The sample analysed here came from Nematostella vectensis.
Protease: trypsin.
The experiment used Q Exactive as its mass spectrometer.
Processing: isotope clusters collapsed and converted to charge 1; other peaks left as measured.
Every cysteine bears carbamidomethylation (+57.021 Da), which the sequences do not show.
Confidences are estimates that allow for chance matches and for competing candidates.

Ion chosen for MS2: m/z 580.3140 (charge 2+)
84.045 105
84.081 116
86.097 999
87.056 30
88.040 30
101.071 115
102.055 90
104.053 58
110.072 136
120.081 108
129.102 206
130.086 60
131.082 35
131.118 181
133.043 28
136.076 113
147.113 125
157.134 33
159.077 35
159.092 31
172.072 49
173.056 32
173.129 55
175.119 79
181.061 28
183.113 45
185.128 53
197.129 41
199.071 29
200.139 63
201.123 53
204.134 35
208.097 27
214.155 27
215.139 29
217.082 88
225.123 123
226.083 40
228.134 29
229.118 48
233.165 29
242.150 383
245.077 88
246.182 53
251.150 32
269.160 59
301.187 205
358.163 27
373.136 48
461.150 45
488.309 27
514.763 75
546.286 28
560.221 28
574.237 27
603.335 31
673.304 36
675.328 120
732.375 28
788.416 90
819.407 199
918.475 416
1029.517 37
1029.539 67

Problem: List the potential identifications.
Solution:
1. IQVSEDEIVK (very high, 99%)

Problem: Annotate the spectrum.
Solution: 147.113 = y1, 246.182 = y2, 488.309 = y4, 603.335 = y5, 732.375 = y6, 819.407 = y7, 918.475 = y8, 242.150 = b2, 129.102 = y1-H2O, 130.086 = y1-NH3, 1029.517 = y9-NH3, 514.763 = y9-H2O(2+), 225.123 = b2-NH3, 214.155 = a2, 199.071 = SE-H2O internal, 200.139 = QV-CO internal, 217.082 = SE internal, 228.134 = QV internal, 245.077 = ED internal, 358.163 = DEI internal, 461.150 = SEDE internal, 84.045 = E-H2O immonium, 84.081 = K-NH3 immonium, 86.097 = L/I immonium, 88.040 = D immonium, 101.071 = Q immonium, 102.055 = E immonium

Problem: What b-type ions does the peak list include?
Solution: b2.

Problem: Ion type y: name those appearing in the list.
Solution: y1, y2, y4, y5, y6, y7 and y8.

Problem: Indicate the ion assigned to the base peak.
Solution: m/z 86.097 corresponds to L/I immonium, i.e. the immonium ion of leucine or isoleucine.